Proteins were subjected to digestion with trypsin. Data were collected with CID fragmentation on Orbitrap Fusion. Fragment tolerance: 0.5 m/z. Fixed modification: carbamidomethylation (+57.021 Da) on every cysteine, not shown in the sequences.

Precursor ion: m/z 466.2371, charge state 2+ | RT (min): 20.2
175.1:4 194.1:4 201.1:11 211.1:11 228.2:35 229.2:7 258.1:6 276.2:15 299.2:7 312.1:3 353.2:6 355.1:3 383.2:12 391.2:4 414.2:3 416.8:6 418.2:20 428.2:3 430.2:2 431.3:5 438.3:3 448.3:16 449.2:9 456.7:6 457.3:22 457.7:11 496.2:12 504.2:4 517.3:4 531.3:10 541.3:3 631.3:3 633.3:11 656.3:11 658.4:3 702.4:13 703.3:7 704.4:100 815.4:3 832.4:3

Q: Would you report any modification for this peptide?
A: No.

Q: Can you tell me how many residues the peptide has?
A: 8 amino acid residues.

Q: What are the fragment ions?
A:
m/z 276.2: y2
m/z 391.2: y3
m/z 504.2: y4
m/z 633.3: y5
m/z 704.4: y6
m/z 832.4: y7
m/z 416.8: y7²⁺
m/z 228.2: b2
m/z 299.2: b3
m/z 428.2: b4
m/z 541.3: b5
m/z 656.3: b6
m/z 258.1: y2-H2O
m/z 815.4: y7-NH3
m/z 211.1: b2-NH3
m/z 457.3: parent-H2O²⁺

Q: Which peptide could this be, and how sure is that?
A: VQAEIDEK
Confidence: 0.99

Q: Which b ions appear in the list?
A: b2, b3, b4, b5 and b6.

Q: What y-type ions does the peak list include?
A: y2, y3, y4, y5, y6 and y7.